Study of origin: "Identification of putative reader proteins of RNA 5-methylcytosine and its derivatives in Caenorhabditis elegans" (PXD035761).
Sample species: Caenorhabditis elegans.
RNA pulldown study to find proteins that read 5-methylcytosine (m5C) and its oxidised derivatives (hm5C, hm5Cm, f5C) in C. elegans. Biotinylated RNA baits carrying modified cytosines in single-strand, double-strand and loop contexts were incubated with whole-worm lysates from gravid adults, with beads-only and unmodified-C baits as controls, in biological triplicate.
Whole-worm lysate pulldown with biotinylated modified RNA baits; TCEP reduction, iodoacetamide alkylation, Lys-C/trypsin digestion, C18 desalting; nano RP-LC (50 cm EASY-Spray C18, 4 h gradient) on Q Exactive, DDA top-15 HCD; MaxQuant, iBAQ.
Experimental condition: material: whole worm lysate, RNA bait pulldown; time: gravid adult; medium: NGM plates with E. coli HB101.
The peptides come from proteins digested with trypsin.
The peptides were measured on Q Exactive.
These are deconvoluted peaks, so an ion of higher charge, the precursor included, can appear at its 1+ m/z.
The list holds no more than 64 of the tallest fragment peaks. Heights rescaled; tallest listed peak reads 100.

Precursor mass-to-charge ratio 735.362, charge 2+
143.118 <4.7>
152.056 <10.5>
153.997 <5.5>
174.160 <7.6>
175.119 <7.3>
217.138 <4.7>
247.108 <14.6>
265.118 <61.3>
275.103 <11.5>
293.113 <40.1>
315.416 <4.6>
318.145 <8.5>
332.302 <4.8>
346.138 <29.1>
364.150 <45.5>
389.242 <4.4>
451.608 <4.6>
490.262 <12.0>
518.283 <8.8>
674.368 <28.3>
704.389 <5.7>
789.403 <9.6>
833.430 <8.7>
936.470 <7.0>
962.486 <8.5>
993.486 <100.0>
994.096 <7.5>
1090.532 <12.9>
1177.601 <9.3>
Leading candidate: EYAIGFDGVEELK - 99%
Theoretical neutral mass: 1468.7086 Da; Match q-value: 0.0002; Protein: J domain-containing protein (dnj-23, Q22751); Position in protein: 145-157; Organism: Caenorhabditis elegans; Residues the ladder does not order: E1-Y2, G8-V9, E11-K13
Annotated peaks:
m/z 265.118: a2
m/z 275.103: b2-H2O
m/z 293.113: b2
m/z 346.138: b3-H2O
m/z 364.150: b3
m/z 389.242: y3
m/z 518.283: y4
m/z 674.368: y6
m/z 789.403: y7
m/z 936.470: y8
m/z 993.486: y9
m/z 1177.601: y11